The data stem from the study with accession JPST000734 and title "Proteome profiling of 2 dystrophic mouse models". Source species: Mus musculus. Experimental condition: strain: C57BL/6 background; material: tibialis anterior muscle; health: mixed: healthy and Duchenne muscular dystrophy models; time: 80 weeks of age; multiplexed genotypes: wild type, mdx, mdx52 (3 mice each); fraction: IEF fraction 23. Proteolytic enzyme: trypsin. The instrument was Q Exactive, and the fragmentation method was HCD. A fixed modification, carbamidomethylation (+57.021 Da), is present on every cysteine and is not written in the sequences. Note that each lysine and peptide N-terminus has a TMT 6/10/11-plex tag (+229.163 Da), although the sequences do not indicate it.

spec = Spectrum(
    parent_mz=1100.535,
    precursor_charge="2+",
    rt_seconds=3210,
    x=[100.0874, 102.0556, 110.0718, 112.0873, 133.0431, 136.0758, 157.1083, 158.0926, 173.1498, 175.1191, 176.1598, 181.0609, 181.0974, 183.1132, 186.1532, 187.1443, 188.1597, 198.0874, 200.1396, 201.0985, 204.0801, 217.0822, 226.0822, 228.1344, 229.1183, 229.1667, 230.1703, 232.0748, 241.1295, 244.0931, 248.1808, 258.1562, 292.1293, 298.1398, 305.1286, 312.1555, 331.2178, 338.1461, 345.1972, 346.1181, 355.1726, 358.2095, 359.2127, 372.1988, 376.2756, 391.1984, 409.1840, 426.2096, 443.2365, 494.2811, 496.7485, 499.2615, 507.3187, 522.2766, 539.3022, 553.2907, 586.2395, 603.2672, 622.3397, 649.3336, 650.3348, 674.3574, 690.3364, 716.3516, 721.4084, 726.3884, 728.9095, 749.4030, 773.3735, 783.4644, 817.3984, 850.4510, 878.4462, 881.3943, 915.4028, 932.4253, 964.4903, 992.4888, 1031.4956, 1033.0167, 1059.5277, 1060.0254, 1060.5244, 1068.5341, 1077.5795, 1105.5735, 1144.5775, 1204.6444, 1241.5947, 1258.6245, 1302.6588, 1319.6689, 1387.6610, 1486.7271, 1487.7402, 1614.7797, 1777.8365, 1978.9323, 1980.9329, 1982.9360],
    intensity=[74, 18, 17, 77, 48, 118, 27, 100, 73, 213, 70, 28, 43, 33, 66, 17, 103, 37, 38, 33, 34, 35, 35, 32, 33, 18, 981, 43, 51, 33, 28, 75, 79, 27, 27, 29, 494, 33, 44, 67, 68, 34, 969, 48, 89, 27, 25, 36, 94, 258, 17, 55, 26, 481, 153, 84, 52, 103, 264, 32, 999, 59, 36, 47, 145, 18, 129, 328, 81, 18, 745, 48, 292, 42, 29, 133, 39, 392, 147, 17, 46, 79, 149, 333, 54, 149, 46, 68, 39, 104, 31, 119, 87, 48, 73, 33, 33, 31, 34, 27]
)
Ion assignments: 175.1191: y1; 881.3943: y7; 359.2127: b1; 522.2766: b2; 650.3348: b3; 749.4030: b4; 878.4462: b5; 992.4888: b6; 1105.5735: b7; 1204.6444: b8; 1319.6689: b9; 157.1083: y1-H2O; 158.0926: y1-NH3; 258.1562: y2-CH4SO; 305.1286: y2-NH3; 372.1988: y3-CH4SO; 443.2365: y4-CH4SO; 603.2672: y5-CH4SO; 716.3516: y6-CH4SO; 817.3984: y7-CH4SO; 932.4253: y8-CH4SO; 1031.4956: y9-CH4SO; 1144.5775: y10-CH4SO; 1258.6245: y11-CH4SO; 1387.6610: y12-CH4SO; 1486.7271: y13-CH4SO; 331.2178: a1; 494.2811: a2; 622.3397: a3; 721.4084: a4; 850.4510: a5; 964.4903: a6; 1077.5795: a7; 1068.5341: precursor-CH4SO²⁺; 200.1396: int(QV-CO); 204.0801: int(CA-CO); 217.0822: int(DT); 226.0822: int(EN-H2O); 228.1344: int(QV); 229.1183: int(VE); 232.0748: int(CA); 244.0931: int(EN); 292.1293: int(YQ); 346.1181: int(CAN); 391.1984: int(YQV); 102.0556: imm E; 112.0873: imm R-NH3; 133.0431: imm C(cam); 136.0758: imm Y; 230.1703: whole tag; 1487.7402: y13-CH4SO isotope
Proposed peptide: EYQVENIVDTLCANM(+15.99)R
Estimated confidence: confident
Modified residues: oxidation on M15 | Molecular formula: C89[13C]4H151N24[15N]O32S2 | Monoisotopic mass: 2199.0503 Da | Matched intensity: 80% | Bond coverage: 10 of 15 | Source protein: Cullin-associated NEDD8-dissociated protein 2 (Cand2, Q6ZQ73) | Position in protein: 81-96 | Taxon: Mus musculus | Neutral mass: 2199.055 Da